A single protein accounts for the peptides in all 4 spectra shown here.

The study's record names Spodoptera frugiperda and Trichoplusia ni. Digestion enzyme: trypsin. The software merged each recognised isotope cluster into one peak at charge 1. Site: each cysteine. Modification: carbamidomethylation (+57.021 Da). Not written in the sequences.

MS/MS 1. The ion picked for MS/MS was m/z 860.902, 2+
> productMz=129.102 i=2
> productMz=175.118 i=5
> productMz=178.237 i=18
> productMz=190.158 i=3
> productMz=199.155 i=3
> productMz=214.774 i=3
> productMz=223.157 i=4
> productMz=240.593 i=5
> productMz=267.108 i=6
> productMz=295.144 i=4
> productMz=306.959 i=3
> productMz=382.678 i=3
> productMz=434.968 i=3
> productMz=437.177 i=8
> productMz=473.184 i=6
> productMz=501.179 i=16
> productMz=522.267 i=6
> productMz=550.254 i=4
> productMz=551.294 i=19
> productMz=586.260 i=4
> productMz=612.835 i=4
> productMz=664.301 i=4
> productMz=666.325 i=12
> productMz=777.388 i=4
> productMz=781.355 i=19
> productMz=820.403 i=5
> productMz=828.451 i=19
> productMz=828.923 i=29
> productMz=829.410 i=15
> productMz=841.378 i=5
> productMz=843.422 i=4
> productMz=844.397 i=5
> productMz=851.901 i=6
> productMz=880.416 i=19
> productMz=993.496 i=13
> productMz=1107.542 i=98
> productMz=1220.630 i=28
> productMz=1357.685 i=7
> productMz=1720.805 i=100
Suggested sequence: SM[+15.9949]EHINLVDDAASFR
Estimated confidence: 0.99
Peak identities: 175.118 [y1], 267.108 [int EH], 437.177 [b4-64], 473.184 [a4], 501.179 [b4], 551.294 [y5], 664.301 [b6-64], 666.325 [y6], 777.388 [b7-64], 781.355 [y7], 841.378 [b7], 851.901 [precursor-18^2+], 880.416 [y8], 993.496 [y9], 1107.542 [y10], 1220.630 [y11], 1357.685 [y12], 1720.805 [precursor]

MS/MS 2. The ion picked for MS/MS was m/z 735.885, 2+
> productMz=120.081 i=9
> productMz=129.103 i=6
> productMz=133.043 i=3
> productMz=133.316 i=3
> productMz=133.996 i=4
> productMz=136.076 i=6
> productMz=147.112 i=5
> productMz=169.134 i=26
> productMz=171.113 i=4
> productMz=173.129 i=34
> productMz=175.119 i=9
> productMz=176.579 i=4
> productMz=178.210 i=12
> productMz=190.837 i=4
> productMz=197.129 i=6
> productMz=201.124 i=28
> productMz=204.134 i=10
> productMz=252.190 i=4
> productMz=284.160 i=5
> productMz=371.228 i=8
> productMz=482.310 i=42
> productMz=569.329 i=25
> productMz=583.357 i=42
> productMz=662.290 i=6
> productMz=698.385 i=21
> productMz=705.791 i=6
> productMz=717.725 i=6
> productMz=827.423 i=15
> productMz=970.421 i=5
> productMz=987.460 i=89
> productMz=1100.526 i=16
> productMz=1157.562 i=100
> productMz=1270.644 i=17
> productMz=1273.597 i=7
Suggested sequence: SLLGLCEDTPPIR
Estimated confidence: 0.99
Peak identities: 133.043 [imm. C(cam)], 171.113 [int LG], 173.129 [a2], 175.119 [y1], 201.124 [b2], 371.228 [b4], 482.310 [y4], 583.357 [y5], 698.385 [y6], 827.423 [y7], 970.421 [y8-17], 987.460 [y8], 1100.526 [y9], 1157.562 [y10], 1270.644 [y11]

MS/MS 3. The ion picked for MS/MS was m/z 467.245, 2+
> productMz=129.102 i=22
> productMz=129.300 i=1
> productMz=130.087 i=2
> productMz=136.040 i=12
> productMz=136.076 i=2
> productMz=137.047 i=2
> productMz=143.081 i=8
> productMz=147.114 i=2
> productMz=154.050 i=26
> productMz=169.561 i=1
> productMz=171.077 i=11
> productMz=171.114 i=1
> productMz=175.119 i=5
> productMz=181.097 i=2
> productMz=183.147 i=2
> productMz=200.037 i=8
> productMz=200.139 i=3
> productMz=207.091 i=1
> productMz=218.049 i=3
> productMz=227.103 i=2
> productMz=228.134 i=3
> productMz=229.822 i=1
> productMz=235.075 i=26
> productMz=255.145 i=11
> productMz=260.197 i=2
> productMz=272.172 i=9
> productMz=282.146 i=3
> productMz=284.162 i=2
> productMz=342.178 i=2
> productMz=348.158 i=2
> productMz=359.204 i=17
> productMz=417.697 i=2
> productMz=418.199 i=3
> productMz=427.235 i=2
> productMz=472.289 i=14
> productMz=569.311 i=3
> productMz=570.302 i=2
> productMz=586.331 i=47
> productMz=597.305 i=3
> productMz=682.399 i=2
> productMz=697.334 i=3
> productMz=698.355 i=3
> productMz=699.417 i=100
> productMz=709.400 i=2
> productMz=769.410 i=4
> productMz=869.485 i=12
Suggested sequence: SM[+15.9949]LNLSPR
Estimated confidence: 0.99
Peak identities: 171.077 [b2-64], 175.119 [y1], 228.134 [y4-17^2+], 235.075 [b2], 255.145 [y2-17], 272.172 [y2], 284.162 [b3-64], 342.178 [y3-17], 348.158 [b3], 359.204 [y3], 472.289 [y4], 586.331 [y5], 699.417 [y6]

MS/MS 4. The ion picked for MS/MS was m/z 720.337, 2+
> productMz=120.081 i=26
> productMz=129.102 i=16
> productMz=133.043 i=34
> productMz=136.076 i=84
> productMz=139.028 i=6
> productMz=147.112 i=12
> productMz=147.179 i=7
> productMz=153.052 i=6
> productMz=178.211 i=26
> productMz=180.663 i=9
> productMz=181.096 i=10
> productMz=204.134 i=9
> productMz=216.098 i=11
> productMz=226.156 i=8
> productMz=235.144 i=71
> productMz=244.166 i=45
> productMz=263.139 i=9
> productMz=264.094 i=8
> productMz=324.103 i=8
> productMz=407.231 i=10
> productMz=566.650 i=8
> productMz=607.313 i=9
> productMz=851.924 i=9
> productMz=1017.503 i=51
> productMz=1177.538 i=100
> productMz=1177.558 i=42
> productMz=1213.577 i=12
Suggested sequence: VYCTNTFFYPK
Estimated confidence: 0.99
Peak identities: 120.081 [imm. F], 129.102 [y1-18], 133.043 [imm. C(cam)], 136.076 [imm. Y], 147.112 [y1], 216.098 [int TN], 226.156 [y2-18], 235.144 [a2], 244.166 [y2], 263.139 [b2], 324.103 [int YC], 407.231 [y3], 1017.503 [y8], 1177.538 [y9]

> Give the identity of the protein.
Sentrin-specific protease 1-like (LOC113493062, A0A7E5VED1, Trichoplusia ni).

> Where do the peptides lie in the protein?
SLLGLCEDTPPIR (13-25), SMLNLSPR (231-238), SMEHINLVDDAASFR (322-336), VYCTNTFFYPK (554-564).

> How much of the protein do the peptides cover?
Together they cover 47 out of 707 residues (7%).